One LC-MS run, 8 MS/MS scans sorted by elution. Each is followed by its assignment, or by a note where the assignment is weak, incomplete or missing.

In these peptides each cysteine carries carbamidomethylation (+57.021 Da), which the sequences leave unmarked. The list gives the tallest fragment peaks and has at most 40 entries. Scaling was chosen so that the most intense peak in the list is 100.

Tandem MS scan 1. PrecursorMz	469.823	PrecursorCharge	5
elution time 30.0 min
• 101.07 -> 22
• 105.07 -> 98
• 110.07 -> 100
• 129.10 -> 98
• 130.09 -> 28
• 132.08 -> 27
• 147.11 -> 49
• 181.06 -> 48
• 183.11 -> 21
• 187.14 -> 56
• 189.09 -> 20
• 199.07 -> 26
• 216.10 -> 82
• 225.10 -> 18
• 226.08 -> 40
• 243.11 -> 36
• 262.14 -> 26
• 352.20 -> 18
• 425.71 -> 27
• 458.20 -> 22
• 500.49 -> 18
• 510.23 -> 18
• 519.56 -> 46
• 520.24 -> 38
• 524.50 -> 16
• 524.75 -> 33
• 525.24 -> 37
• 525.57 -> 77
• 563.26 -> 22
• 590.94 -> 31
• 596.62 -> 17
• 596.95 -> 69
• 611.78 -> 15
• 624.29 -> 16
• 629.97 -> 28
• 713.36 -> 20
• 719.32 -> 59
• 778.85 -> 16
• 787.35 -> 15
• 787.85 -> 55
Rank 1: SQNQVTIHSQDQEHGHKEN[Deamidated]K, very strong, 99%
Assigned peaks: y1 = 147.11, y2 = 262.14, y6 = 713.36, y7++ = 425.71, y10++ = 611.78, y12++ = 719.32, y13++ = 787.85, y13+++ = 525.57, y14+++ = 563.26, y15+++ = 596.95, y16+++ = 629.97, b2 = 216.10, b4 = 458.20, y1-H2O = 129.10, y1-NH3 = 130.09, y13-H2O++ = 778.85, b2-NH3 = 199.07, HS internal = 225.10, QN internal = 243.11, TIH internal = 352.20, HKEN[Deamidated] internal = 510.23, immonium Q = 101.07, immonium H = 110.07

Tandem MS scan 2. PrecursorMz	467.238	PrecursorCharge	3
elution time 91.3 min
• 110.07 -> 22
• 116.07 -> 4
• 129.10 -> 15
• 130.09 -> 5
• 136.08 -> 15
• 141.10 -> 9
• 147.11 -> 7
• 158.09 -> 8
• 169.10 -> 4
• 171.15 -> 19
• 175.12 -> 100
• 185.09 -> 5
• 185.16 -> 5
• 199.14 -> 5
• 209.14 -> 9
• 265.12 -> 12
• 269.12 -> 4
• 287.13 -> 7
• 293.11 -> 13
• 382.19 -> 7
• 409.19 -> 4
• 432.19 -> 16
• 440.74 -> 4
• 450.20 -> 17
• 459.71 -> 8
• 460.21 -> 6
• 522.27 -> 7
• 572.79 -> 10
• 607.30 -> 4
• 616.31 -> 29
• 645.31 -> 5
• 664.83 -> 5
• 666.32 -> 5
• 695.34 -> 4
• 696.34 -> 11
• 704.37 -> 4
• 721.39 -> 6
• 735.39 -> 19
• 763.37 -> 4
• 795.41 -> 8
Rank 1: APSTYTYTSRPR, very strong, 99%
Assigned peaks: y1 = 175.12, y7++ = 440.74, y8++ = 522.27, y9++ = 572.79, y10++ = 616.31, y11++ = 664.83, b2 = 169.10, y1-NH3 = 158.09, y10-H2O++ = 607.30, a2 = 141.10, PS internal = 185.09, TY internal = 265.12, immonium Y = 136.08

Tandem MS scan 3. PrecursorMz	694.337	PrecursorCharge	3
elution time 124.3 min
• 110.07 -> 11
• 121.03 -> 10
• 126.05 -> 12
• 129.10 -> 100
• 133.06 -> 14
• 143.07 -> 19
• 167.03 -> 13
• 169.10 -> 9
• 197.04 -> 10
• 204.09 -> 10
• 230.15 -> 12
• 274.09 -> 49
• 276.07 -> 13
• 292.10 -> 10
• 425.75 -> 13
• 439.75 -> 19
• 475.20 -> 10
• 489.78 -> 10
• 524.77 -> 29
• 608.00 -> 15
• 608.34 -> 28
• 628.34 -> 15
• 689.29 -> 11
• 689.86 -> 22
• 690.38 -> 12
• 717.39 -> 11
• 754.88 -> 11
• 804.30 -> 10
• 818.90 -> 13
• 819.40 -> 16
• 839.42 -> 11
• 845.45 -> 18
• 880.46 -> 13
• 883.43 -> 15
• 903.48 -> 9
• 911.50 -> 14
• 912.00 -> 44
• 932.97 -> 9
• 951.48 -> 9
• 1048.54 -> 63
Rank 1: DCKADVDTKPAYQNLSQK, strong, 90%
Assigned peaks: y6 = 717.39, y7 = 880.46, y8 = 951.48, y9 = 1048.54, y9++ = 524.77, y15++ = 839.42, y16++ = 903.48, b2 = 276.07, b4 = 475.20, b6 = 689.29, y1-H2O = 129.10

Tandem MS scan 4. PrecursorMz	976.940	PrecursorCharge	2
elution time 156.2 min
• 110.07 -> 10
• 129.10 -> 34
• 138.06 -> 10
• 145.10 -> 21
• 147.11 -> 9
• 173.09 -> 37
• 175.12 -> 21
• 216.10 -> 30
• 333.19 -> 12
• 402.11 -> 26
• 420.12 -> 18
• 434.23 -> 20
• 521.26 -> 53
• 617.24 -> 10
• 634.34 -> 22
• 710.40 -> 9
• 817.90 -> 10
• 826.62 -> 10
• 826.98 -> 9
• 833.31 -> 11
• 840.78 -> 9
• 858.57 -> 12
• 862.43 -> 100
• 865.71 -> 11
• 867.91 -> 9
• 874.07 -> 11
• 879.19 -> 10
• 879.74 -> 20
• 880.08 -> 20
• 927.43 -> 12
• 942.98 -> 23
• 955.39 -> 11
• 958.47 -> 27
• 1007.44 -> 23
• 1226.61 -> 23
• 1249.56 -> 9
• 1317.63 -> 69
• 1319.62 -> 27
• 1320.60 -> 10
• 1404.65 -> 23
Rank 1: TASQCSPETQPMLSTADK at M+1, strong, 90%
Assigned peaks: y1 = 147.11, y4 = 434.23, y5 = 521.26, y6 = 634.34, y8 = 862.43, y12 = 1317.63, y13 = 1404.65, b2 = 173.09, y1-H2O = 129.10, b6-H2O = 617.24, a2 = 145.10, SQ internal = 216.10

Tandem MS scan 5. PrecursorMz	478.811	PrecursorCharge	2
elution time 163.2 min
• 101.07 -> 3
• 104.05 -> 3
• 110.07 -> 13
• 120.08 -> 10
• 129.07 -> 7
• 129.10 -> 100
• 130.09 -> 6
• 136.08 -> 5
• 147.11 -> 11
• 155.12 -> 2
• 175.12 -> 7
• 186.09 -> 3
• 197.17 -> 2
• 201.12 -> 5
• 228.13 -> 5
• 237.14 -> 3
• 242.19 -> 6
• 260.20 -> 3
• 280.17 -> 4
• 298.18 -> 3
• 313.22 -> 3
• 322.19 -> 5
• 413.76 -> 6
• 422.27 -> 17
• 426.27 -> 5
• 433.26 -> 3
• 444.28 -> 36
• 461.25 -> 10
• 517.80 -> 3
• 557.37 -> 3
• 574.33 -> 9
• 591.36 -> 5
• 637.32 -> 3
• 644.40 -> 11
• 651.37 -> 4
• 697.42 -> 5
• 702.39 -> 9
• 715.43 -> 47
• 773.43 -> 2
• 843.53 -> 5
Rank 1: IKASIPSIK, very strong, 99%
Assigned peaks: y1 = 147.11, y2 = 260.20, y4 = 444.28, y5 = 557.37, y6 = 644.40, y7 = 715.43, y8 = 843.53, y8++ = 422.27, b2 = 242.19, b3 = 313.22, b7 = 697.42, y1-H2O = 129.10, y1-NH3 = 130.09, y4-H2O = 426.27, y8-NH3++ = 413.76, SI internal = 201.12, SIP-H2O internal = 280.17, SIP internal = 298.18

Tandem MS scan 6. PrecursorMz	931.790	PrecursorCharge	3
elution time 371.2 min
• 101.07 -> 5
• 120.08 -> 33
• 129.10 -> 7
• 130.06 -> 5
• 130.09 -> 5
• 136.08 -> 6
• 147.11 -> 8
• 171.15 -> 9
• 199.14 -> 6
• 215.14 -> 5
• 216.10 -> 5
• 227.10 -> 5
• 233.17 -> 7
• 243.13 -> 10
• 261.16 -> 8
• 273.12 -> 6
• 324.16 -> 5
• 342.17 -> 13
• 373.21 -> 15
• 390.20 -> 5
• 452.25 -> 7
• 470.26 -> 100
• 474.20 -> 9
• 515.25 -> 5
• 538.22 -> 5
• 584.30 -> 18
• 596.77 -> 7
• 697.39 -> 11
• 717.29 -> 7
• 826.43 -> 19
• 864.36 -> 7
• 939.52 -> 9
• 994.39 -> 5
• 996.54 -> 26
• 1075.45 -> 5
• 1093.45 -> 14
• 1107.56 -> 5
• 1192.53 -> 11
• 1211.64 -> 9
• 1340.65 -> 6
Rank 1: VVDCDQFTQVFLESQGIELNPPEK at M+1, strong, 90%
Assigned peaks: y1 = 147.11, y3 = 373.21, y4 = 470.26, y5 = 584.30, y6 = 697.39, y7 = 826.43, y8 = 939.52, y9 = 996.54, y11 = 1211.64, b2 = 199.14, b4 = 474.20, b6 = 717.29, b7 = 864.36, b9 = 1093.45, b10 = 1192.53, y1-H2O = 129.10, y1-NH3 = 130.09, y4-H2O = 452.25, y10-NH3 = 1107.56, b9-H2O = 1075.45, a2 = 171.15, LE-CO internal = 215.14, SQ internal = 216.10, PE internal = 227.10, FL-CO internal = 233.17, LE internal = 243.13, FL internal = 261.16, SQG internal = 273.12, PPE internal = 324.16, FLE internal = 390.20, immonium Q = 101.07, immonium F = 120.08

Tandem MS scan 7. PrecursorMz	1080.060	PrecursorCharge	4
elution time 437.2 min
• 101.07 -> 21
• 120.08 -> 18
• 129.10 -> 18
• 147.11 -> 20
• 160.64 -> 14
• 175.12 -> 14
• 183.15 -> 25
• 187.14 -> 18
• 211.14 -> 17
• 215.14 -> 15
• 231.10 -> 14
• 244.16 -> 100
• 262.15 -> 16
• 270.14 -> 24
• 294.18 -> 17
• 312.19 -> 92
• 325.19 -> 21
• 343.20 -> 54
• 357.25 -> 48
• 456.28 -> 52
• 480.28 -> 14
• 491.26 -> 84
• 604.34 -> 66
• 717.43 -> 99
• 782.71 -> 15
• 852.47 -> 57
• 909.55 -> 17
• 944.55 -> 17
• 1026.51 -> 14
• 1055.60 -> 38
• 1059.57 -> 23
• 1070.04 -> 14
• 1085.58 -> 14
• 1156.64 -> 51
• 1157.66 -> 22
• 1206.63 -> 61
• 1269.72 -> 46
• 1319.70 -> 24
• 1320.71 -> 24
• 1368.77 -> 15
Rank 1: TLPLTPAPEIFGMNANADITKDQSETQLLFDNILLTQSR at M+1, strong, 90%
Assigned peaks: y1 = 175.12, y2 = 262.15, y4 = 491.26, y5 = 604.34, y6 = 717.43, y8 = 944.55, y9 = 1059.57, y10 = 1206.63, b2 = 215.14, b3 = 312.19, b3-H2O = 294.18, a2 = 187.14, LP-CO internal = 183.15, LP internal = 211.14, ET internal = 231.10, TPA internal = 270.14, TQL-H2O internal = 325.19, TQL internal = 343.20, TQLL internal = 456.28, immonium Q = 101.07, immonium F = 120.08

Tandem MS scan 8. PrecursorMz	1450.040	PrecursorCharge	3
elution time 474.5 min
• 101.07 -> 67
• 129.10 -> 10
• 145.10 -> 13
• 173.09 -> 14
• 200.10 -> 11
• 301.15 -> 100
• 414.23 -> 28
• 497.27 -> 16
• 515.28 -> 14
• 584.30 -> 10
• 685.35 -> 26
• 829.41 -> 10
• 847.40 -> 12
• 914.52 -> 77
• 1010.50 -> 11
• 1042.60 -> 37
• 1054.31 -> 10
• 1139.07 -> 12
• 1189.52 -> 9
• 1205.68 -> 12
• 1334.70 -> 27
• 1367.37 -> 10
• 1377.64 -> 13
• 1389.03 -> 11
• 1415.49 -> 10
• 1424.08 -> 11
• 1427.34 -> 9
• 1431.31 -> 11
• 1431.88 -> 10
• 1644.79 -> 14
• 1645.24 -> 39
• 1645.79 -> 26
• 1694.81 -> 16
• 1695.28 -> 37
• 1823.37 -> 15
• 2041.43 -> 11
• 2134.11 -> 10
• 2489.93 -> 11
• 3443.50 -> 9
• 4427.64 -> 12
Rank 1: TAQITSTGSLVFQN[Deamidated]FEESMSGIYTCFLEYKPTVEEIVK, weak, 50% / TAQITSTGSLVFQ[Deamidated]NFEESMSGIYTCFLEYKPTVEEIVK, very weak, 35%
Assigned peaks, assuming the first: y8 = 914.52, y9 = 1042.60, y10 = 1205.68, y27++ = 1645.24, y28++ = 1694.81, y31++ = 1823.37, b2 = 173.09, b3 = 301.15, b4 = 414.23, b5 = 515.28, b9 = 847.40, b13 = 1334.70, y1-H2O = 129.10, b5-H2O = 497.27, b6-H2O = 584.30, b7-H2O = 685.35, b9-H2O = 829.41, a2 = 145.10, AQ internal = 200.10, immonium Q = 101.07

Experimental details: The sample was obtained from Homo sapiens. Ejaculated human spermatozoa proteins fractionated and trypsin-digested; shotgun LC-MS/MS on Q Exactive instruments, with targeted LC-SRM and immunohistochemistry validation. Sample details: material: ejaculated spermatozoa. The digestion used trypsin. Ions fragmented via HCD.